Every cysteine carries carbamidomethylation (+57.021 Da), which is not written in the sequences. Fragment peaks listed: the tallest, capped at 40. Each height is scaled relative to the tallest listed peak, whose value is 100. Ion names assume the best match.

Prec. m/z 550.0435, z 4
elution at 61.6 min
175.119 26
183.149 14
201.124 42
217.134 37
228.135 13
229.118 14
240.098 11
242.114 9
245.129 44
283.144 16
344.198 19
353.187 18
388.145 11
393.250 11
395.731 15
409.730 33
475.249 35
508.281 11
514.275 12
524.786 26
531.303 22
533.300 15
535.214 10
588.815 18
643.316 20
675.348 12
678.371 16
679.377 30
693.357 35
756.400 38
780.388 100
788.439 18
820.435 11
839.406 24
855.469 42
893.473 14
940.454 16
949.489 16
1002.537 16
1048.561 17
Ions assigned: y7 780.388 | a2 201.124 | b8^2 475.249 | y6 693.357 | b7^2 409.730 | b9^2 524.786 | int(IMV) 344.198 | b6^2 353.187 | b10^2 588.815 | b9 1048.561 | b8 949.489 | y8 893.473 | b2 229.118 | int(NI) 228.135 | y6-H2O 675.348 | y4 508.281 | y3 393.250 | int(SGQD) 388.145
Peptide candidates:
  DLKPHNIMVQQLSGQDFVK 99%
Formula: C97H157N27O29S; Precursor error: +4.0 ppm; Cleavages seen: 11 of 18; Protein match: non-specific serine/threonine protein kinase (MXAN_3338, Q1D736); Position in protein: 130-148; Taxon: Myxococcus xanthus

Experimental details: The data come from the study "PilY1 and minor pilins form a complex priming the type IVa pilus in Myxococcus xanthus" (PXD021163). The biological material was derived from Myxococcus xanthus DK 1622. Sample conditions: strain: DK1622 derivative. The enzyme used for digestion was trypsin. The instrument used was Q Exactive.